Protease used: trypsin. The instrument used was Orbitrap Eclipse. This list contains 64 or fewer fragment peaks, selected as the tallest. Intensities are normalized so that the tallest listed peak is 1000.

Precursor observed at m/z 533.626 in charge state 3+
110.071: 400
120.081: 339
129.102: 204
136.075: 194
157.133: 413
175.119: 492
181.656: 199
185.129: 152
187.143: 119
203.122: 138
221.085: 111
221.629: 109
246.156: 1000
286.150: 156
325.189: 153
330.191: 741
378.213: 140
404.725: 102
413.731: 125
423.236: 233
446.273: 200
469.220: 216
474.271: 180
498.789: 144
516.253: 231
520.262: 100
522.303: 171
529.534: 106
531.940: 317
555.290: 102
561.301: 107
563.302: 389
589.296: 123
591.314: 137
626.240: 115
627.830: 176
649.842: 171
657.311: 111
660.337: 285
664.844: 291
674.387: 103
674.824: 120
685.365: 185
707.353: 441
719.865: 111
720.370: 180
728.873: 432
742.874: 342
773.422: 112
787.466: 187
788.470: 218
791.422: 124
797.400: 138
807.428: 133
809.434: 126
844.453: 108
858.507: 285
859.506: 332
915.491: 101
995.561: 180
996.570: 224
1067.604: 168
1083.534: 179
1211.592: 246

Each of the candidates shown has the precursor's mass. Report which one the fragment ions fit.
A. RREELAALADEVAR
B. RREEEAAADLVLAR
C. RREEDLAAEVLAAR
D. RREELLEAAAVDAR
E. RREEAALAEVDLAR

Choose A, RREELAALADEVAR. Looking at matched b and y ions, we get 14 for A, 4 for B, 4 for C, 5 for D and 8 for E.

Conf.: 99%
Explained peaks: 175.12 is y1 +R, 246.16 is y2 +A, 474.27 is y4 +EV, 589.30 is y5 +D, 660.34 is y6 +A, 773.42 is y7 +L, 844.45 is y8 +A, 915.49 is y9 +A, 221.63 is b3^2 +RRE, 286.15 is b4^2 +E, 378.21 is b6^2 +LA, 413.73 is b7^2 +A, 563.30 is b10^2 +LAD, 627.83 is b11^2 +E, 809.43 is b7-NH3, 404.73 is b7-H2O^2